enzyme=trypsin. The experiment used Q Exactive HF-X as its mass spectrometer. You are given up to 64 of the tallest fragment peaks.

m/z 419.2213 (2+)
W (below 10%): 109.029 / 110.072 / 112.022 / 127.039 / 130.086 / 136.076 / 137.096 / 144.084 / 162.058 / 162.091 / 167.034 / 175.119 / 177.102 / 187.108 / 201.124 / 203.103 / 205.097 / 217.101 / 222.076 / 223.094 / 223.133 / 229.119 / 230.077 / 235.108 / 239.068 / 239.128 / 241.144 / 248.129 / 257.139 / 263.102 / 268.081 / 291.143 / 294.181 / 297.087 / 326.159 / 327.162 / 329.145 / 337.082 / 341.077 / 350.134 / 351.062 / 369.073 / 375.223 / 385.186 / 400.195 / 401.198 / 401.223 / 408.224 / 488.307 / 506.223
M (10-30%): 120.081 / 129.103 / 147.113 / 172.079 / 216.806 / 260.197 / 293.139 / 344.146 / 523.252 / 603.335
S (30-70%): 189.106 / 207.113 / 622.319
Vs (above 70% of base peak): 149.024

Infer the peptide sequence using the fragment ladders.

Precursor (2+) at m/z 419.2213: neutral mass 836.428 Da.

Start at 19.018 (water plus a proton) and follow the y series from the C-terminus:
y1 147.113: +128.095 = K
y2 260.197: +113.084 = L/I
y3 375.223: +115.026 = D
y4 488.307: +113.084 = L/I
y5 603.335: +115.028 = D
Mass difference, last y ion to MH+: 234.10 = a gap that could be A + Y, or F + S, or H + P

The b series is read from the N-terminus and starts from a proton (1.007):
b2 235.108: +234.101 = a gap that could be A + Y, or F + S, or H + P
b3 350.134: +115.026 = D

These steps get as far as [234.101 Da]DLDLK, leaving the gaps open. I and L are not distinguished.

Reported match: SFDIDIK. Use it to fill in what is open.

234.101 = SF (calculated 234.100)
Its calculated mass is 836.428 Da, and the precursor gives 836.428.

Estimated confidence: very high
Labelled peaks: 120.081 -> immonium F; 129.103 -> y1-H2O; 130.086 -> y1-NH3; 147.113 -> y1; 207.113 -> a2; 235.108 -> b2; 260.197 -> y2; 344.146 -> int DID; 350.134 -> b3; 375.223 -> y3; 488.307 -> y4; 603.335 -> y5